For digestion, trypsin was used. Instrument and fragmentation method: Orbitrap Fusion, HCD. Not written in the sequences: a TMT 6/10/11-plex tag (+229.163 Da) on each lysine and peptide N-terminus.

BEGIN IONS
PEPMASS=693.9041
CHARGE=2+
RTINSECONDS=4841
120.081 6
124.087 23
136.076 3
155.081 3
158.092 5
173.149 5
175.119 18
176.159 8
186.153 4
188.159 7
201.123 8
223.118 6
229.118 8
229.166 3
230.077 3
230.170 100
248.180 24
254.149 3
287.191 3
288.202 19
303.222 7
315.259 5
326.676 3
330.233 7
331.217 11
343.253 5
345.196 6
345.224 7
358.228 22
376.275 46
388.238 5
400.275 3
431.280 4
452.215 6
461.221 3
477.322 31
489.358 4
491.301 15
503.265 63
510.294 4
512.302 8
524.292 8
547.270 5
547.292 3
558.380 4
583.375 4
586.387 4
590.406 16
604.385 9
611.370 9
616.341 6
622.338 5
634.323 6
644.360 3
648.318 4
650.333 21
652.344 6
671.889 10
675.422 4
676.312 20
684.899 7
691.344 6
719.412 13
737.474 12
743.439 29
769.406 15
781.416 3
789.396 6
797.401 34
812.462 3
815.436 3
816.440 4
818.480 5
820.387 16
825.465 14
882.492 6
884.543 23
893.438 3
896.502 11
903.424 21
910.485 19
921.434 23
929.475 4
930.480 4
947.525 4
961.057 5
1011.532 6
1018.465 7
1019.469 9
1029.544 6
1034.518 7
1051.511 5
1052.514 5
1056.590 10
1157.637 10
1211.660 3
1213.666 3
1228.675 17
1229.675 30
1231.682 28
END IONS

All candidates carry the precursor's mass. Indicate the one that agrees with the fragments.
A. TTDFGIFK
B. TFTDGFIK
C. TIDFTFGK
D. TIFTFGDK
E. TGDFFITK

E fits best.

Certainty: very strong, 99%
Assigned peaks:
  230.170 whole tag
  503.265 b3+
  376.275 y1+
  797.401 b5+
  477.322 y2+
  884.543 y5+
  650.333 b4+
  910.485 b6+
  590.406 y3+
  769.406 a5+
  737.474 y4+
  331.217 b1+
  1056.590 y7+
  303.222 a1+
  684.899 prec-H2O++
  882.492 a6+
  120.081 imm(F)
  1011.532 b7+
  388.238 b2+
  622.338 a4+